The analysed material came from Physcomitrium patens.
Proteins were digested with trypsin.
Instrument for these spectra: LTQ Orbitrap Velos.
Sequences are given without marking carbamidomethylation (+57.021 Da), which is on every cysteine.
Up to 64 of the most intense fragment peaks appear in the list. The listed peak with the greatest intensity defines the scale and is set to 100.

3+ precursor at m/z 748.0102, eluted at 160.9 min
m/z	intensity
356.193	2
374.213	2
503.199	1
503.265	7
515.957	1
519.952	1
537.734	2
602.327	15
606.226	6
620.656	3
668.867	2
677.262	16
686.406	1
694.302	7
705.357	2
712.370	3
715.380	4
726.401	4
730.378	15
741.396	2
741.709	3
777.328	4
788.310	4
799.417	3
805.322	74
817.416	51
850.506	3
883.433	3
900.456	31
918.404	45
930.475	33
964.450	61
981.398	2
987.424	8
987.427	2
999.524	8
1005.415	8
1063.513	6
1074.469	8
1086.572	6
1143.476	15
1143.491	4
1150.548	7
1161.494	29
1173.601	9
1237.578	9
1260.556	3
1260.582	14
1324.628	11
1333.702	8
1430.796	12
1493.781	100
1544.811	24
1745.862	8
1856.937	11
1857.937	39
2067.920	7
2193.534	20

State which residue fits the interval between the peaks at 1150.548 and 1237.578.
They sit 87.030 apart, and that matches serine (S) (residue mass 87.032).

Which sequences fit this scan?
1. (pyro)-QQHNDAQLSSSVM(ox)SQVEQAR	very strong, 99%

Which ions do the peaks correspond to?
b7 805.322; y8 964.450; y7 817.416; b8 918.404; y8-CH4SO 900.456; b11-H2O 1161.494; b6 677.262; y5 602.327; y6 730.378; y12 1324.628; y11 1237.578; y9-CH4SO 999.524; b10-H2O 1074.469; b19 2067.920; y10 1150.548; y4 503.265; b5 606.226; y9 1063.513; a7 777.328; b7-NH3 788.310; y6-H2O 712.370; b12-H2O 1260.556; y7-H2O 799.417; b9-H2O 987.427; y3 374.213; b10-H2O^2 537.734